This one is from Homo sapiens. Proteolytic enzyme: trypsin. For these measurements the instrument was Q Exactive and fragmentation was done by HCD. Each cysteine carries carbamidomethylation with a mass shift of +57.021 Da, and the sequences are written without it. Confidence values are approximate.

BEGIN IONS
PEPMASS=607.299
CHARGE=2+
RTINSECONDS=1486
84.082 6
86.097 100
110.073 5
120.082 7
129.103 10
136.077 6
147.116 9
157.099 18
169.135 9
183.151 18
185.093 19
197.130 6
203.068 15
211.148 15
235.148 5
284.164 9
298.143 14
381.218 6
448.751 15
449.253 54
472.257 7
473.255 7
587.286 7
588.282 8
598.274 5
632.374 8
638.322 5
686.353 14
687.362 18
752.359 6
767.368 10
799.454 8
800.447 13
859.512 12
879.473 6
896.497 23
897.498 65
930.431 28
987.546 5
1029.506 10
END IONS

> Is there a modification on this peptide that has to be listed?
None.

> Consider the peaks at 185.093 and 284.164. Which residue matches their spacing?
The observed gap, 99.071, agrees with the residue mass of valine (V), 99.068.

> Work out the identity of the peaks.
84.082  imm. K-NH3
120.082  imm. F
129.103  y1-H2O
136.077  imm. Y
147.116  y1
157.099  a2
185.093  b2
284.164  b3
381.218  y3
638.322  y6
767.368  y7
930.431  y8
1029.506  y9

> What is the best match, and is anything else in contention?
  SPVYEDAASFK	high, 99%

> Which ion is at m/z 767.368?
That peak, m/z 767.368, is y7: the last 7 residues (EDAASFK), charge 1+.

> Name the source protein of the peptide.
Src substrate cortactin (CTTN, Q14247), residues 418 to 428.